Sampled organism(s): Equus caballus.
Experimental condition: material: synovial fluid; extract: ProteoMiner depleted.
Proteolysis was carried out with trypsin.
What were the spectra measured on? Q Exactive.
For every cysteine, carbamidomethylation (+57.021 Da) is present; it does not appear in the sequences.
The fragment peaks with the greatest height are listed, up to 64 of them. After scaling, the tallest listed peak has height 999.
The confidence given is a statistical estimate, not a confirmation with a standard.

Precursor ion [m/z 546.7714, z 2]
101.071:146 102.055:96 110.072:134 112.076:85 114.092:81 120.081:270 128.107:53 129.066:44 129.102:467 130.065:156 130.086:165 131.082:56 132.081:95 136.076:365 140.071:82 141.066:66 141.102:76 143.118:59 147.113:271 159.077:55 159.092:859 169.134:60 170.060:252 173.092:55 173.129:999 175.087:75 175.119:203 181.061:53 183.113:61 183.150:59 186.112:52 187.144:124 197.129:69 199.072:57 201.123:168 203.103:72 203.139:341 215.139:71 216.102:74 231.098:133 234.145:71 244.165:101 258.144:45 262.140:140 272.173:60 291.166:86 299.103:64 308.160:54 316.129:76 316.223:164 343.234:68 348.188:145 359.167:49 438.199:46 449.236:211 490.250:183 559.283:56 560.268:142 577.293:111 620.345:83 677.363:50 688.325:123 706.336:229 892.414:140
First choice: SLWEQTGGSK
Confidence: 0.99
PTMs: none
Precursor mass error: +3.2 ppm
Intensity explained: 53%
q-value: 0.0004
Protein: Lymphocyte specific protein 1 (LSP1, A0A9L0SA76)
Residues: 503-512
Species: Equus caballus
Marked peaks: 101.071 is immonium Q; 102.055 is immonium E; 129.102 is y(1)-H2O+; 130.086 is y(1)-NH3+; 131.082 is TG-CO internal; 141.066 is TG-H2O internal; 147.113 is y(1)+; 159.077 is TG internal; 159.092 is immonium W; 173.129 is a(2)+; 183.113 is b(2)-H2O+; 201.123 is b(2)+; 234.145 is y(2)+; 291.166 is y(3)+; 316.129 is WE internal; 348.188 is y(4)+; 438.199 is y(8)-NH3++; 449.236 is y(5)+; 559.283 is y(6)-H2O+; 560.268 is y(6)-NH3+; 577.293 is y(6)+; 688.325 is y(7)-H2O+; 706.336 is y(7)+; 892.414 is y(8)+